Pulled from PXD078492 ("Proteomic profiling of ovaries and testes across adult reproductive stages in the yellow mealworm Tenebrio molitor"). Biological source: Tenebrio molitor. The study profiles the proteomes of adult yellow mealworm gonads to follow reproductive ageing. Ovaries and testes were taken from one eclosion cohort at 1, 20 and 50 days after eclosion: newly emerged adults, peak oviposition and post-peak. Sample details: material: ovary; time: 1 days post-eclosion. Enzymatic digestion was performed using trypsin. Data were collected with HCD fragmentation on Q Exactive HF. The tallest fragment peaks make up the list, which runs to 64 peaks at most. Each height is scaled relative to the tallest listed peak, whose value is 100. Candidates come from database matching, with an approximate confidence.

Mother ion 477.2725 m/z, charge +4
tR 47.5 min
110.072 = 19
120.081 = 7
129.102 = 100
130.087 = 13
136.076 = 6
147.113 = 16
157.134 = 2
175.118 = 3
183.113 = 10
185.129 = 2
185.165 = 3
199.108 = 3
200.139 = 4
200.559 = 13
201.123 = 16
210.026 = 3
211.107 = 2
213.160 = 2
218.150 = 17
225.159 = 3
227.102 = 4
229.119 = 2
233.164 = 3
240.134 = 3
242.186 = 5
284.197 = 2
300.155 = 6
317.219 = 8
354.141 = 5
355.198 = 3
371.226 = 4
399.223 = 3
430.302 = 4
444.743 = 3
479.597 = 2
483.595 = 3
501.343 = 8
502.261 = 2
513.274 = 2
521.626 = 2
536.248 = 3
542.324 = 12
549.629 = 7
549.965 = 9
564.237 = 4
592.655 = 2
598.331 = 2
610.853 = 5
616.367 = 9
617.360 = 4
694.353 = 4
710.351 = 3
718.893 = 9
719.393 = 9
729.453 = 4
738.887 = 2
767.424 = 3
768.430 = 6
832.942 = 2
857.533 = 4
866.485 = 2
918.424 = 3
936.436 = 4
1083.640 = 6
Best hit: LKEVSEHPEKIDALVAK 99%
Modified residues: none | Precursor error: +2.0 ppm | Explained intensity: 75% | Bonds covered: 13 of 16 | Precursor neutral mass: 1905.061 Da | Order taken from the database: S5-E6, P8-K10
Interpreted peaks: imm. H = 110.07; y1-H2O = 129.10; y1-NH3 = 130.09; y1 = 147.11; int(AL-CO) = 157.13; int(AL) = 185.13; int(LV-CO) = 185.17; int(PE-CO) = 199.11; y2-H2O = 200.14; y2-NH3 = 201.12; int(EV-H2O) = 211.11; int(LV) = 213.16; y2 = 218.15; b2-NH3 = 225.16; int(PE) = 227.10; int(EV) = 229.12; b2 = 242.19; int(ALV) = 284.20; int(IDA) = 300.16; y3 = 317.22; int(SEH) = 354.14; int(PEK) = 355.20; b3 = 371.23; int(DALV) = 399.22; y4 = 430.30; y13+++ = 479.60; y5 = 501.34; y10++ = 542.32; y16+++ = 598.33; y11++ = 610.85; y6 = 616.37; y13++ = 718.89; y13++ isotope = 719.39; y7 = 729.45; b13++ = 738.89; y14++ = 768.43; y15++ = 832.94; y10 = 1083.64